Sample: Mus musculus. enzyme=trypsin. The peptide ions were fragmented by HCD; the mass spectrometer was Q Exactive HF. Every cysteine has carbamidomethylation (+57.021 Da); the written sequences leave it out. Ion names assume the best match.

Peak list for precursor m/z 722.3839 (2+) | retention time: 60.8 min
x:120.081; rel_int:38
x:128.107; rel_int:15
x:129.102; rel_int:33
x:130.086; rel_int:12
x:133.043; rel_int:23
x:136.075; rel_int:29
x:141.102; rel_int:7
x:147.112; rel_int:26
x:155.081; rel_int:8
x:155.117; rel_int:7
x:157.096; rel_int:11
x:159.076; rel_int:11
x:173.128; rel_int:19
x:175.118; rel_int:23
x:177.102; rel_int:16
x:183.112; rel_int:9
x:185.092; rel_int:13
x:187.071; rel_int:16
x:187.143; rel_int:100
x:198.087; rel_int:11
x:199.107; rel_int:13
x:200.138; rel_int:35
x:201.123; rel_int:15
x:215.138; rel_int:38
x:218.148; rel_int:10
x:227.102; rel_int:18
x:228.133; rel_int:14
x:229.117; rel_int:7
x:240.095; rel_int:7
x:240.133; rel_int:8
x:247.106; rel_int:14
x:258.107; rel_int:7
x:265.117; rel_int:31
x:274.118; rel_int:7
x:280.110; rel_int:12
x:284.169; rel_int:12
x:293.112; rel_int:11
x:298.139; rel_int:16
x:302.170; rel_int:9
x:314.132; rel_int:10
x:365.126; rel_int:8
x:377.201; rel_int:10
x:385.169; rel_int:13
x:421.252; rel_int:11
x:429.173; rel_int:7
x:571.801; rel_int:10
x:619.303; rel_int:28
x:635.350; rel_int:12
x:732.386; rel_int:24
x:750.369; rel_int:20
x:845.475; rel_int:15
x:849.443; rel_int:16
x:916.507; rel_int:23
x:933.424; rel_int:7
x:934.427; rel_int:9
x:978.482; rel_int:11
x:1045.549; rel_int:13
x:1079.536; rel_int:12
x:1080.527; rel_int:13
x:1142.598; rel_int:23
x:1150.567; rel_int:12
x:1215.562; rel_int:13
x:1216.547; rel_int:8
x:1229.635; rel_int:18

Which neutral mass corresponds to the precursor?
The calculation (m/z − 1.00728) × 2 returns 1442.753 Da.

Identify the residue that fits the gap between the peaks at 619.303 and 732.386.
Gap 113.083: leucine or isoleucine (L/I), residue mass 113.084.

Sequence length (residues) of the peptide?
13 residues long.

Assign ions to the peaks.
147.112 y(1) +K | 619.303 y(5) | 732.386 y(6) +L | 845.475 y(7) +L | 916.507 y(8) +A | 1045.549 y(9) +E | 1142.598 y(10) +P | 571.801 y(10)^2 | 1229.635 y(11) +S | 215.138 b(2) +TI | 302.170 b(3) +S | 129.102 y(1)-H2O | 130.086 y(1)-NH3 | 187.143 a(2) | 298.139 internal PEA | 314.132 internal SPE | 385.169 internal SPEA

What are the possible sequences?
  TISPEALLTQQDK: confident, 99%